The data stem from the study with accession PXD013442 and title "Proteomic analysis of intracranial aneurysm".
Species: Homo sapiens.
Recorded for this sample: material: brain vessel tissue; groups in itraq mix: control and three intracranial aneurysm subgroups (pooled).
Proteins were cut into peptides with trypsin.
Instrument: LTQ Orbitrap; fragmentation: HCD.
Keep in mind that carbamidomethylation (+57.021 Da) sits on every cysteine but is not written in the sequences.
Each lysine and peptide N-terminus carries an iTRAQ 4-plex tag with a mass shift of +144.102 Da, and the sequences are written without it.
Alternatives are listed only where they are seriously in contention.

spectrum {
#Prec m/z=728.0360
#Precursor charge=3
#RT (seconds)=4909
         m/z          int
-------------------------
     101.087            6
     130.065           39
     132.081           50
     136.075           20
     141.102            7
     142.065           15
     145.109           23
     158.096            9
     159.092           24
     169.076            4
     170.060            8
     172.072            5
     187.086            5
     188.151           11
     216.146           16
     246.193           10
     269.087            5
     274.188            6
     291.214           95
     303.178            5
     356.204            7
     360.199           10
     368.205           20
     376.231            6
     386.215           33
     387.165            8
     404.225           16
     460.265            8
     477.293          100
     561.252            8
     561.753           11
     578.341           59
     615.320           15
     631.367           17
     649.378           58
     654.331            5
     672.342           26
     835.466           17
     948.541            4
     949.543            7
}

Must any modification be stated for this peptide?
No modifications to list.

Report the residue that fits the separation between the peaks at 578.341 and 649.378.
A gap of 71.037 fits alanine (A), residue mass 71.037.

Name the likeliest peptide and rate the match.
ASTPNGYDNGIIWATWK
Match confidence: fairly confident

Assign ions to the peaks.
y1 = 291.214, y2 = 477.293, y3 = 578.341, y4 = 649.378, y6 = 948.541, b1 = 216.146, b2 = 303.178, b3 = 404.225, b5 = 615.320, b6 = 672.342, y1-NH3 = 274.188, y2-NH3 = 460.265, y4-H2O = 631.367, b3-H2O = 386.215, b6-H2O = 654.331, a1 = 188.151, a3 = 376.231, internal NG = 172.072, immonium Y = 136.075, immonium W = 159.092, tag ion = 145.109

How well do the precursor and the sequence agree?
With a calculated m/z of 728.0439, the error comes to -10.8 ppm.